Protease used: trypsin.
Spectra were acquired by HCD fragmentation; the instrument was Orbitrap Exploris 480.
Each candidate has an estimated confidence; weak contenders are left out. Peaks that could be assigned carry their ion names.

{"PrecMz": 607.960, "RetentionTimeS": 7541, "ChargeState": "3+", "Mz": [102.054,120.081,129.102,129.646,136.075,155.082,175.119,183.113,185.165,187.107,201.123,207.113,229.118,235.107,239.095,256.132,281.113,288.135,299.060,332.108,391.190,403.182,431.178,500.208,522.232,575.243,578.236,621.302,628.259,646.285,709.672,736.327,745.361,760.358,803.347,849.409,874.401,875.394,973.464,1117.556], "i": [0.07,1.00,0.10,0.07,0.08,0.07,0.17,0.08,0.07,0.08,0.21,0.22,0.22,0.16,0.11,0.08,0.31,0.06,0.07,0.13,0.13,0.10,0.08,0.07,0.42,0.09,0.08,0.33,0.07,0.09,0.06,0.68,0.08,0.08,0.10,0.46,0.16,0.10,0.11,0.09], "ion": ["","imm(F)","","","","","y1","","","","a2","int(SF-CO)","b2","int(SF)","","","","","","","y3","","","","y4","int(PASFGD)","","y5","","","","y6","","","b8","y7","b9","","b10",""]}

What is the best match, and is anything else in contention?
IDPASFGDAVIDVMTDR
Posterior probability: 0.99

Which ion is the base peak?
The ion imm(F) gives the peak at m/z 120.081; it corresponds to the immonium ion of phenylalanine.

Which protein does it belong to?
YcaO domain-containing protein (pRL110605, Q1M5D1, Rhizobium johnstonii), residues 221 to 237; the same sequence is also encoded elsewhere (other genes: 9).

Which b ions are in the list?
b2, b8, b9 and b10.